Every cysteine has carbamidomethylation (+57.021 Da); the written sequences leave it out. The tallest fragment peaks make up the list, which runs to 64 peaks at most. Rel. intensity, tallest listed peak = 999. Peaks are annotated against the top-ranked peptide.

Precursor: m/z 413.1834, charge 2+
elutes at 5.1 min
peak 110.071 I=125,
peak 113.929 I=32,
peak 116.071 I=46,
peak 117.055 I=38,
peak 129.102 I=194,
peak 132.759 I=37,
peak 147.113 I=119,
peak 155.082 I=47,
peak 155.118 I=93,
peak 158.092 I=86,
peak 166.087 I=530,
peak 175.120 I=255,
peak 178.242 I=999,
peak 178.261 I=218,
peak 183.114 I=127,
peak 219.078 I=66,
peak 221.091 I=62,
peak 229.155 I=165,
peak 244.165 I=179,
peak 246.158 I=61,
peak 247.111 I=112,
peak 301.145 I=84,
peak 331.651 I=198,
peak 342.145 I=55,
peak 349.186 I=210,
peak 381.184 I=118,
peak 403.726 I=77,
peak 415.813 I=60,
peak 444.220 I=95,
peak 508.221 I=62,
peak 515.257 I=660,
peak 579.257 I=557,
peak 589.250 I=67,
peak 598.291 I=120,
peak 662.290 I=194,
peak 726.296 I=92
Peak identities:
175.120  y1 +R
508.221  y4 +AM[+15.9949]D
579.257  y5 +A
726.296  y6 +M[+15.9949]
247.111  b2 +VM[+15.9949]
158.092  y1-NH3
444.220  y4-CH4SO
515.257  y5-CH4SO
183.114  b2-CH4SO
381.184  precursor-CH4SO²⁺
Call: VM[+15.9949]AAM[+15.9949]DR
Assignment confidence: 99%
PTMs: oxidation on M2 and oxidation on M5 | Chemical formula: C31H56N10O12S2 | Calculated monoisotopic mass: 824.3521 Da | Explained intensity: 35% | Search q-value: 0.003

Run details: The sample is from Moorella thermoacetica ATCC 39073. Conditions of this sample: strain: ATCC 39073. Protein cleavage by trypsin. Instrument: Orbitrap Fusion Lumos, HCD.